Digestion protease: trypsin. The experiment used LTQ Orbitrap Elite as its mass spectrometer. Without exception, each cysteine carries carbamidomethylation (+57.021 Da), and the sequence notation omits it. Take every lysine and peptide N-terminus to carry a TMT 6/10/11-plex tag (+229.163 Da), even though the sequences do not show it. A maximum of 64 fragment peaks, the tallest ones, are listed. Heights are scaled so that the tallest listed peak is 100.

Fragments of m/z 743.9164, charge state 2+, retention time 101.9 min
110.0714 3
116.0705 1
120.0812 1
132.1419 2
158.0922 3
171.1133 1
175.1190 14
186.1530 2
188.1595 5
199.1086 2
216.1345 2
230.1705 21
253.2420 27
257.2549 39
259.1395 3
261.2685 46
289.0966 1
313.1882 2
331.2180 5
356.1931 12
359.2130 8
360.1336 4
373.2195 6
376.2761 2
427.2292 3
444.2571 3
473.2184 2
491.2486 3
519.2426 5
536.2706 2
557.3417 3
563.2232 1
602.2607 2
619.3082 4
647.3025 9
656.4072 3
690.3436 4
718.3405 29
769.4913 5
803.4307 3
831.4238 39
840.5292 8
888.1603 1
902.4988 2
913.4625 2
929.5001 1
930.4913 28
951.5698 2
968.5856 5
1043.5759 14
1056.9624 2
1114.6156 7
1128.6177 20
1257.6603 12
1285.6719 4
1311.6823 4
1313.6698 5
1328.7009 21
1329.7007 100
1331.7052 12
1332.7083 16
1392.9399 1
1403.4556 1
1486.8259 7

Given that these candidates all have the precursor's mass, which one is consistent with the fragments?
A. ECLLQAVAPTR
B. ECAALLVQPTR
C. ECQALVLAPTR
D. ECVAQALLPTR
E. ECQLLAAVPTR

ECQALVLAPTR, candidate C.

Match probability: 0.99
Annotation: 175.1190 [y1+]; 373.2195 [y3+]; 444.2571 [y4+]; 557.3417 [y5+]; 656.4072 [y6+]; 769.4913 [y7+]; 840.5292 [y8+]; 968.5856 [y9+]; 1128.6177 [y10+]; 359.2130 [b1+]; 519.2426 [b2+]; 647.3025 [b3+]; 718.3405 [b4+]; 831.4238 [b5+]; 930.4913 [b6+]; 1043.5759 [b7+]; 1114.6156 [b8+]; 158.0922 [y1-NH3+]; 259.1395 [y2-NH3+]; 356.1931 [y3-NH3+]; 427.2292 [y4-NH3+]; 951.5698 [y9-NH3+]; 913.4625 [b6-NH3+]; 331.2180 [a1+]; 491.2486 [a2+]; 619.3082 [a3+]; 690.3436 [a4+]; 803.4307 [a5+]; 902.4988 [a6+]; 1486.8259 [precursor+]; 313.1882 [internal QAL]; 360.1336 [internal CQA]; 473.2184 [internal CQAL]; 230.1705 [cleaved tag]